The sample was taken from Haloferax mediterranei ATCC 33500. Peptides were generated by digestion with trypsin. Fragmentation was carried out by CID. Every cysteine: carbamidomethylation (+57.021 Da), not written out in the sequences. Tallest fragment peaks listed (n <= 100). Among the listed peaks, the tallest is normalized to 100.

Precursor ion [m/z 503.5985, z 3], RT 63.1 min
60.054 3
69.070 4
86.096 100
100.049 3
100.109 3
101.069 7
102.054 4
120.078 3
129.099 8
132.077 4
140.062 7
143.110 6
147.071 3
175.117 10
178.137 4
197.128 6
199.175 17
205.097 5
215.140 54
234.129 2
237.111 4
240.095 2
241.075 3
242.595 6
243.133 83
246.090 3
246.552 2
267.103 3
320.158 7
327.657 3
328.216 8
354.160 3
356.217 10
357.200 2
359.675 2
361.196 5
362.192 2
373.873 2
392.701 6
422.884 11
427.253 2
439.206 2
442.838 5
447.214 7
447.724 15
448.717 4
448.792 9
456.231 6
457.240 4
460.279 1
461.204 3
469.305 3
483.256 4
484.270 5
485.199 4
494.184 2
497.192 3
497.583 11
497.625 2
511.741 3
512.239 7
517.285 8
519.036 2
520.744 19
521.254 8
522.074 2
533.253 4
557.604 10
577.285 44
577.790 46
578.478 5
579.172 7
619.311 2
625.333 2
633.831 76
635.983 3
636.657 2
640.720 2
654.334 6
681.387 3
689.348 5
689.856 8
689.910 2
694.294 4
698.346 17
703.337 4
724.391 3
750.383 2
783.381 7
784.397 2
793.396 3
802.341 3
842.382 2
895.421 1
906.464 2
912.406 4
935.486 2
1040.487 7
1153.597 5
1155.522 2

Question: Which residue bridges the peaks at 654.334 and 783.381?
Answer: For a gap of 129.047, the match is glutamate (E), with residue mass 129.043.

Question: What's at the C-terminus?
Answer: Arginine (R).

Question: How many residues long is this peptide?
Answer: Length: 12 residues.

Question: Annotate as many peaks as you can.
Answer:
86.096: imm. L/I
101.069: imm. Q
102.054: imm. E
175.117: y1+
215.140: a2+
243.133: b2+
328.216: a3+
356.217: b3+
361.196: y2+
447.214: y7-H2O++
456.231: y7++
469.305: b4+
511.741: y8-H2O++
512.239: y8-NH3++
517.285: y4+
520.744: y8++
577.285: y9++
577.790: y9++ isotope
633.831: y10++
654.334: y5+
689.348: y11-H2O++
698.346: y11++
783.381: y6+
1040.487: y8+
1153.597: y9+

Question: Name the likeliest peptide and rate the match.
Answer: LEILEQEHGVWR
Conf.: almost certain, 99%

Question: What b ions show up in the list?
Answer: b2, b3 and b4.